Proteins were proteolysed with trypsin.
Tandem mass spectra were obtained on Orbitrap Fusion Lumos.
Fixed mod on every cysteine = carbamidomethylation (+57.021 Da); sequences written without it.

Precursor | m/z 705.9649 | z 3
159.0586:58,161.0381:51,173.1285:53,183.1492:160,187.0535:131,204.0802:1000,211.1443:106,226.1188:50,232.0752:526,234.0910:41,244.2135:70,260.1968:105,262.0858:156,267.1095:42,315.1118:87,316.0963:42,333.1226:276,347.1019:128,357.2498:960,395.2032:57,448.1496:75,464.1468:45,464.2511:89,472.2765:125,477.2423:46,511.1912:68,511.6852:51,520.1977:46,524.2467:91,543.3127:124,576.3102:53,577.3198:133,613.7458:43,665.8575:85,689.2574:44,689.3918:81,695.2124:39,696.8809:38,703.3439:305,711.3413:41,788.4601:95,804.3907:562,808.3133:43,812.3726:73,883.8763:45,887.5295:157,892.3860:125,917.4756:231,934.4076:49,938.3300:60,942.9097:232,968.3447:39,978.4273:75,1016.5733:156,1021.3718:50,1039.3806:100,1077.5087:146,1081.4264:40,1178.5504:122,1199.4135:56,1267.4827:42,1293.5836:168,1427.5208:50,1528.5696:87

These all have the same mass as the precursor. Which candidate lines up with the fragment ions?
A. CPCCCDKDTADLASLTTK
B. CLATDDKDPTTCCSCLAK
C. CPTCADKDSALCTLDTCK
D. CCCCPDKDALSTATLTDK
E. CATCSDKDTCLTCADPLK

Choice E, CATCSDKDTCLTCADPLK.

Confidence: confident
Peak annotations: a2 204.08, y3 357.25, y7 804.39, b2 232.08, y6 703.34, b3 333.12, y16++ 942.91, y8 917.48, y11 1293.58, int. PL-CO 183.15, int. TC 262.09, y9 1077.51, int. CAD 347.10, y4 472.28, y15++ 892.39, y5 543.31, y10 1178.55, int. PL 211.14, y2 260.20, b9 1039.38, b3-H2O 315.11, int. TCAD 448.15, y17++ 978.43, y14++ 812.37, b9-H2O++ 511.19, b8 938.33, b10 1199.41, b9-NH3++ 511.69, b9-H2O 1021.37, b9++ 520.20, y15-NH3++ 883.88, int. TCSD 464.15, y12++ 711.34, int. TC-CO 234.09, b6 695.21